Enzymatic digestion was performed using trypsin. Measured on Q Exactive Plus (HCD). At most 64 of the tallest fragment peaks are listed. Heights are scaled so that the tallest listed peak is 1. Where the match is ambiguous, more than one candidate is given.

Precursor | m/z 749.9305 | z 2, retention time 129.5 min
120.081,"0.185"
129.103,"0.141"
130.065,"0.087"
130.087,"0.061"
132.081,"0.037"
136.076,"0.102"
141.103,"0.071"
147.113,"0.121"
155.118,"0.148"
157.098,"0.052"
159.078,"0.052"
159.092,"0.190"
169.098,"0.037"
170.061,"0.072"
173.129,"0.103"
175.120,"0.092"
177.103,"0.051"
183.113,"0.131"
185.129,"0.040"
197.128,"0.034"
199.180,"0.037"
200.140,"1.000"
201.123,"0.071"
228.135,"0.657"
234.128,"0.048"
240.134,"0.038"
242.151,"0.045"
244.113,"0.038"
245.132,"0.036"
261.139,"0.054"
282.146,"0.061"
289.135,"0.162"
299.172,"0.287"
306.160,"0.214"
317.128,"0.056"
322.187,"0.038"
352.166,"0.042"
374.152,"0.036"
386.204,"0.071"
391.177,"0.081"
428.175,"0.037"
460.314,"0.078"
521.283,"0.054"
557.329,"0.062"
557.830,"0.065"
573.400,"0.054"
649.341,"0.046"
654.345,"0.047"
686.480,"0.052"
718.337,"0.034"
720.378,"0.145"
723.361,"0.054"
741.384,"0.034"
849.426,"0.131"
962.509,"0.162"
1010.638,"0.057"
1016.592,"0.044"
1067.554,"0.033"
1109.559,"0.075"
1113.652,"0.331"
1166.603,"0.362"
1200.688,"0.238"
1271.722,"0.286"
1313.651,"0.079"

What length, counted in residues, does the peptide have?
Length: 14 residues.

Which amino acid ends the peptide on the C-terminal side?
Lysine, K.

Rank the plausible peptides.
NIASPSQDLLSLLK (very high)

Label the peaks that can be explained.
{"y1-H2O": 129.103, "y1-NH3": 130.087, "y1": 147.113, "int(AS)": 159.078, "int(LS-CO)": 173.129, "int(LS-H2O)": 183.113, "int(IA)": 185.129, "a2": 200.140, "int(LS)": 201.123, "b2": 228.135, "b3-NH3": 282.146, "b3": 299.172, "b4": 386.204, "int(PSQD)": 428.175, "y4": 460.314, "y10++": 557.329, "y10++ M+1": 557.830, "y5": 573.400, "int(PSQDLL)": 654.345, "y6": 686.480, "y9": 1016.592, "b11-NH3": 1109.559, "y10": 1113.652, "y11": 1200.688, "y12": 1271.722}
Another precursor seems to contribute: WFGFLEAQQAFR, 2+, precursor 750.38. Ions: y1 175.120, y2 322.187, b3 391.177, y4 521.283, y5 649.341, y6 720.378, y7 849.426, y8 962.509, y10 1166.603